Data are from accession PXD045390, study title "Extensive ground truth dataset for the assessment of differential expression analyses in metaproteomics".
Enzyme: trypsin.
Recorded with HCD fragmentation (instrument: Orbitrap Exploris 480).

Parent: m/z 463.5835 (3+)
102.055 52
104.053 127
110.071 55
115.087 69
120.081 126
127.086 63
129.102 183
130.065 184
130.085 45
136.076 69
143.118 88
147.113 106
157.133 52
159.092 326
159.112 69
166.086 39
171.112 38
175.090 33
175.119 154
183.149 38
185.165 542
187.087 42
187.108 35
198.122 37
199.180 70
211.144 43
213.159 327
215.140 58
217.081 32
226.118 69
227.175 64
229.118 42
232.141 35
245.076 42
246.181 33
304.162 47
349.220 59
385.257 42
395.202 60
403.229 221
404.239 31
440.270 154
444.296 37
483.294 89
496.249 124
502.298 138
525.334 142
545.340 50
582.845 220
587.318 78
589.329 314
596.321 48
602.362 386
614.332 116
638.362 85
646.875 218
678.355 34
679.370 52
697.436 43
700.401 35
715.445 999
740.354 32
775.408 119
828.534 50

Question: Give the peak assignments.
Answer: 102.055 [imm E] | 104.053 [imm M] | 159.092 [imm W] | 175.119 [y_1] | 304.162 [y_2] | 403.229 [y_3] | 483.294 [b_5] | 502.298 [y_4] | 589.329 [y_5] | 596.321 [b_6-H2O] | 614.332 [b_6] | 775.408 [y_6]

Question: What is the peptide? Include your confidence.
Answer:
1. GSKPIMWSVVER (prob. 99%)
Another precursor seems to contribute: VILGTVAVR/2 at m/z 464.30, with 213.159 [b_2] | 444.296 [y_4] | 545.340 [y_5] | 602.362 [y_6] | 715.445 [y_7] | 828.534 [y_8]